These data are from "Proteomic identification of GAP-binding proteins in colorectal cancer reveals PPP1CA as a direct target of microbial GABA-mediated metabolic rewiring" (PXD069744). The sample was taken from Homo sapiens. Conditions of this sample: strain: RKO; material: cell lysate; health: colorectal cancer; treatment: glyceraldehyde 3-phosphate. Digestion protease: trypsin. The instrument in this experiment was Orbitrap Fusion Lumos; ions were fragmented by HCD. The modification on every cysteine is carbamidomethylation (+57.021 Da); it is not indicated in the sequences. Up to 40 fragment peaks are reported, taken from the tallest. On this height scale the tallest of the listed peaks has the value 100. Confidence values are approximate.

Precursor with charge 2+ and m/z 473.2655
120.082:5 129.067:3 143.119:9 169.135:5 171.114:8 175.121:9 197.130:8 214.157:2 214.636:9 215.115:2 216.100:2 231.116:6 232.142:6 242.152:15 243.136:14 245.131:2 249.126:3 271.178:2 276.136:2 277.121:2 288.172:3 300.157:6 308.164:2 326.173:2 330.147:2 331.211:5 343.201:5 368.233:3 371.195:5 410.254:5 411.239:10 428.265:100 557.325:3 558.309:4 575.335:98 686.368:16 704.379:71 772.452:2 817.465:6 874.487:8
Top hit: QIEKNWK
Confidence: 0.75
Measured neutral mass: 944.516 Da
Fragment annotation: 214.157 = a2, 242.152 = b2, 243.136 = internal IE, 288.172 = y4²⁺, 343.201 = a3, 371.195 = b3, 557.325 = y4-H2O, 558.309 = y4-NH3, 575.335 = y4, 686.368 = y5-H2O, 704.379 = y5, 817.465 = y6